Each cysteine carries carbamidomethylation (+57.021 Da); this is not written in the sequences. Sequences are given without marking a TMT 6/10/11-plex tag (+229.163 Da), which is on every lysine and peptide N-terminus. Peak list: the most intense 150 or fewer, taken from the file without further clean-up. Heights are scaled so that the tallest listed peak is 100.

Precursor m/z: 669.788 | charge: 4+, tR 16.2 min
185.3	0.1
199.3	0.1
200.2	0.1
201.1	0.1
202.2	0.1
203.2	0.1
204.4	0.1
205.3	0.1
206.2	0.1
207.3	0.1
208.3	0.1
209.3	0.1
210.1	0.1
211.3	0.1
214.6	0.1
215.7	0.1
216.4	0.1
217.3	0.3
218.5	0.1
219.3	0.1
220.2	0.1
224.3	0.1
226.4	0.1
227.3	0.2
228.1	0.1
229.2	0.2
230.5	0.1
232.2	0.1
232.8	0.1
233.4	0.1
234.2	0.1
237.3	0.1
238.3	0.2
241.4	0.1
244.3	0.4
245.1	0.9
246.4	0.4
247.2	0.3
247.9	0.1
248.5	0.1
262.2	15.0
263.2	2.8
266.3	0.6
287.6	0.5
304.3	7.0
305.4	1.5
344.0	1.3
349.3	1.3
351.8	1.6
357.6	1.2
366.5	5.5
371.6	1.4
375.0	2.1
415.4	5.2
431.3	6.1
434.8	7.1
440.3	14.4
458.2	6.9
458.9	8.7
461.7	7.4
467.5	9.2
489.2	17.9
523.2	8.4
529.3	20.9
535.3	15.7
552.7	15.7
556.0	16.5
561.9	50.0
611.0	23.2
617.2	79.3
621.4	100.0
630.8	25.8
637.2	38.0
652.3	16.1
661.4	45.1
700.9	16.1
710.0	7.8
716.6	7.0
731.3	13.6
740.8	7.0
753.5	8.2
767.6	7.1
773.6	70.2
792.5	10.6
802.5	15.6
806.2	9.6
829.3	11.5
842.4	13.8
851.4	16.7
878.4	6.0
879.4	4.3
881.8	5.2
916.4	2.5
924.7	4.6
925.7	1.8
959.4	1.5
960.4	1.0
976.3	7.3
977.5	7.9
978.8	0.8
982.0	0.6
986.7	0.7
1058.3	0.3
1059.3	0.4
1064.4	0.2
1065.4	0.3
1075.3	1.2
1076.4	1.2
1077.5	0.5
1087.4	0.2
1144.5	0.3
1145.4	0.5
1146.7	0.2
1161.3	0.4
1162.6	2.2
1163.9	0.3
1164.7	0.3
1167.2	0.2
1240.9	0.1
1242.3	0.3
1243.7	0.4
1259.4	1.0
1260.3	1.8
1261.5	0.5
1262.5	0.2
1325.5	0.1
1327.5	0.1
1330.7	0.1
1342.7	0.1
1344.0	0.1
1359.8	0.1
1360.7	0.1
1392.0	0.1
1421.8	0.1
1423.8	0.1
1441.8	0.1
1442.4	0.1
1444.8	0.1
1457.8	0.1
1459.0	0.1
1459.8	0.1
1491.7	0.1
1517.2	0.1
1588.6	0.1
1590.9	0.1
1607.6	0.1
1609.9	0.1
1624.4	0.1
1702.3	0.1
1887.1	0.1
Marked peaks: 304.3 = y2 +ER | 829.3 = y6 | 976.3 = y7 +F | 1162.6 = y9 +SV | 881.8 = y14²⁺ | 773.6 = y18³⁺ | 458.2 = b5²⁺ | 924.7 = b13²⁺ | 617.2 = y5-H3PO4 | 731.3 = y6-H3PO4 | 366.5 = y6-H3PO4²⁺ | 878.4 = y7-H3PO4 | 977.5 = y8-H3PO4 | 621.4 = y10-H2O²⁺ | 740.8 = y18-H3PO4³⁺ | 792.5 = b11-H2O²⁺ | 842.4 = b12-NH3²⁺ or b12-H2O²⁺ | 879.4 = y7-H3PO4 iso1
Sequence: ERERDHS[+79.9663]PTPSVFNS[+79.9663]DEER
Confidence: fair, 65%
Also possible: ERERDHSPT[+79.9663]PSVFNS[+79.9663]DEER, speculative, 20%; ERERDHSPTPS[+79.9663]VFNS[+79.9663]DEER, speculative, 10%
Localization is not certain.
Protein: Pre-mRNA 3'-end-processing factor FIP1 (FIP1L1, Q6UN15); Neutral mass: 2675.123 Da

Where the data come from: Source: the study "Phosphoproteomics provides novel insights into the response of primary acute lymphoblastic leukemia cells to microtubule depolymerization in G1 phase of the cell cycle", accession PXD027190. The biological material was derived from Homo sapiens. Experimental condition: strain: ALL-5 primary acute lymphoblastic leukemia cells; material: cells (G1 phase, elutriated); health: acute lymphoblastic leukemia; medium: Iscove's Modified Dulbecco's Medium with supplements; extract: phosphopeptide enriched (TiO2 and Fe-NTA). Digest: trypsin. The instrument used was Orbitrap Fusion Lumos. The fragment scans are low resolution (about ±0.5 m/z).